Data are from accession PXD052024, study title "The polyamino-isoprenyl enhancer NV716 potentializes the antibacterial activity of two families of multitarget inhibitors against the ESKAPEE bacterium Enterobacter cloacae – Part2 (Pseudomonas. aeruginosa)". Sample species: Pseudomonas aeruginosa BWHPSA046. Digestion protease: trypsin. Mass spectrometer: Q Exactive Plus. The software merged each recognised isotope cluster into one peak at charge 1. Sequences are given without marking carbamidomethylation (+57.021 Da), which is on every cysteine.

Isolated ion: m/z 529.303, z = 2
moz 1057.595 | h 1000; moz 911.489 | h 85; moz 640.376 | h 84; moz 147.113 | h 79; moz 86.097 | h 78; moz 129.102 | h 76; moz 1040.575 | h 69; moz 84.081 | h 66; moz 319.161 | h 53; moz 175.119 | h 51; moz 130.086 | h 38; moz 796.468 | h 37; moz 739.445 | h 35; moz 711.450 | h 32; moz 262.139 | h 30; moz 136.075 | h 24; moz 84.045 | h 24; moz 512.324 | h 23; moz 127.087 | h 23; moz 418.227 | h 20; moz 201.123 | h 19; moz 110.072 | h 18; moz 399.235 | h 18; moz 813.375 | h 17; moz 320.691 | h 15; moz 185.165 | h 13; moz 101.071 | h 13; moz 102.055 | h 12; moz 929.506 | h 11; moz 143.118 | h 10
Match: RIELQVGDK
Match confidence: 99%
Modified residues: none
Molecular formula: C45H80N14O15
Calculated monoisotopic mass: 1056.5928 Da
Matched intensity: 88%
Bond coverage: 6 of 8
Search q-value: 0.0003
Source protein: Pyruvate kinase (pyk, A0A069PYA5)
Location: 83-91
Organism: Pseudomonas aeruginosa
Observed mass: 1056.591 Da
Fragment ions:
ion	m/z
immonium E-H2O	84.05
immonium K-NH3	84.08
immonium L/I	86.10
immonium Q	101.07
immonium E	102.06
y1-H2O+	129.10
y1-NH3+	130.09
y1+	147.11
y2+	262.14
y3+	319.16
b5++	320.69
b3+	399.24
y4+	418.23
b4+	512.32
b5+	640.38
a6+	711.45
b6+	739.45
b7+	796.47
b8+	911.49
prec+	1057.60